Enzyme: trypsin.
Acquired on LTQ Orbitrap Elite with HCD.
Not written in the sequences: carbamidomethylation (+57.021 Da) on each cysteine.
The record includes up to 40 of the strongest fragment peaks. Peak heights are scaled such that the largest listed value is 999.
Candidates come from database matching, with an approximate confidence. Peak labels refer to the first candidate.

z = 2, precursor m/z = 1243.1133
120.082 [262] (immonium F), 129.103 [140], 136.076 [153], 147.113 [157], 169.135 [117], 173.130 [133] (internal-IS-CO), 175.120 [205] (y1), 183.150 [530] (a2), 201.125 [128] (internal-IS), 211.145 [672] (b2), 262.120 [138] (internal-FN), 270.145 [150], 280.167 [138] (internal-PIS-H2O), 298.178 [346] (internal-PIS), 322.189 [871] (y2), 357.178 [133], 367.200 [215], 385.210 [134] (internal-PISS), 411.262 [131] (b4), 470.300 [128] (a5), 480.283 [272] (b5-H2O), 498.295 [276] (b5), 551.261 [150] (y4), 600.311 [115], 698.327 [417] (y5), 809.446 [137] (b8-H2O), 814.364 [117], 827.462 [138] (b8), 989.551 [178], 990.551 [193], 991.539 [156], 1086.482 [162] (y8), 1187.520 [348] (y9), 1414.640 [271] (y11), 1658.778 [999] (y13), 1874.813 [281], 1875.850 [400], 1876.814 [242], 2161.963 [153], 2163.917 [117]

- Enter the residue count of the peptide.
  Residues: 21.

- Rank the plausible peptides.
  {"IPISSLSEPFNITCIDFNDFR": "high, 98%"}

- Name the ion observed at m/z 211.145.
  What appears at m/z 211.145 is b2, namely the first 2 residues (IP), charge 1+.

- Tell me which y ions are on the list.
  y1, y2, y4, y5, y8, y9, y11 and y13.

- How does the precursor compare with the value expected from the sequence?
  A theoretical m/z of 1243.1070 puts the error at +5.0 ppm.